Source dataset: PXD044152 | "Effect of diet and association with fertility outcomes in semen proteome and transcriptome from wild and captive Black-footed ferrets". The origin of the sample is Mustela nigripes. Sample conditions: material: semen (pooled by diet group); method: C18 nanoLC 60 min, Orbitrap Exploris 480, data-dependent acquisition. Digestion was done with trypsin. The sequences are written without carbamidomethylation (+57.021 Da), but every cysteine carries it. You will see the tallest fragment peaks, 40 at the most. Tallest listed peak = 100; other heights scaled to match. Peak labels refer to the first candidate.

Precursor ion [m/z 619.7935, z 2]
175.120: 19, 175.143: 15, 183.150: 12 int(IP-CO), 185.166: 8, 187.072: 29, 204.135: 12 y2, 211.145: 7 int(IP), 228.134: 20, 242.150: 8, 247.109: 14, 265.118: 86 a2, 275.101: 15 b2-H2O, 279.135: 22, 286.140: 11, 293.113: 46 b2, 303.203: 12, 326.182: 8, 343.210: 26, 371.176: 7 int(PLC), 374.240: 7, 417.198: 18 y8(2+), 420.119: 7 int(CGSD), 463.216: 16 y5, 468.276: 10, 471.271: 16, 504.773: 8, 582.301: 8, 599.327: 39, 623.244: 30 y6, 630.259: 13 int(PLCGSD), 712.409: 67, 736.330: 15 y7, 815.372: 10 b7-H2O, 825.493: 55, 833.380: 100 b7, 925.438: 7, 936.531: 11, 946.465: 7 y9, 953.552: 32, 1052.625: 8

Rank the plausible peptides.
EYIPLCGSDGK
Estimated confidence: firm

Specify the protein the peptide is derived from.
Double-headed protease inhibitor, submandibular gland (LOC101672856, A0A8U0SRW8, Mustela putorius), residues 121 to 131; the same sequence is also encoded elsewhere (other genes: 2).

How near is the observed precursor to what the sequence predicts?
The theoretical value, m/z 619.7897, yields a relative error of +6.1 ppm.